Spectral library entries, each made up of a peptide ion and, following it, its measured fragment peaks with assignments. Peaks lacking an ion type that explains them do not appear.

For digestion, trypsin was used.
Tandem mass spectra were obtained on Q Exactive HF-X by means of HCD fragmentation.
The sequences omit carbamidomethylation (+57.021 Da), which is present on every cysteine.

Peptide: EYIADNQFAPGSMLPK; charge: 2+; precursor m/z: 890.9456
  729.4062:100 <y7>
  293.1172:72 <b2>
  244.1690:57 <y2>
  265.1219:44 <a2>
  800.4456:40 <y8>
  947.5172:30 <y9>
  486.2448:23 <internal PGSML>
  388.1922:22 <b3-H2O>
  1375.6865:18 <y13>
  406.2029:17 <b3>
  1304.6523:15 <y12>
  357.2543:13 <y3>
  1189.6171:11 <y11>
  275.1067:11 <b2-H2O>
  226.1579:8 <y2-H2O>
  1075.5782:8 <y10>
  373.1568:8 <internal PGSM>
  459.2321:8 <b4-H2O>
  300.1602:7 <internal IAD>
  147.1150:7 <y1>
  817.3482:7 <b7-NH3>
  816.3630:6 <b7-H2O>
  129.1042:6 <y1-H2O>
  429.1784:5 <internal ADNQ>
  1058.5526:5 <y10-NH3>
  689.2899:5 <b6-NH3>
  243.1125:5 <internal NQ>
  574.2549:4 <b5-H2O>
  136.0777:4 <imm Y>
  632.3521:4 <y6>
  488.3009:4 <y4>
  964.4254:4 <b8-NH3>
  834.3756:4 <b7>
  592.2689:4 <b5>
  963.4421:4 <b8-H2O>
  477.2385:4 <b4>
  390.1855:4 <internal NQF>
  529.2889:4 <y10-H2O^2+>
  358.1400:4 <internal DNQ>
  185.1311:4 <internal IA>
  301.1176:4 <internal ADN>
  688.3032:4 <b6-H2O>
  249.1640:3 <internal YI-CO>
  414.2045:3 <internal IADN>
  277.1584:3 <internal YI>
Est. probability: 0.99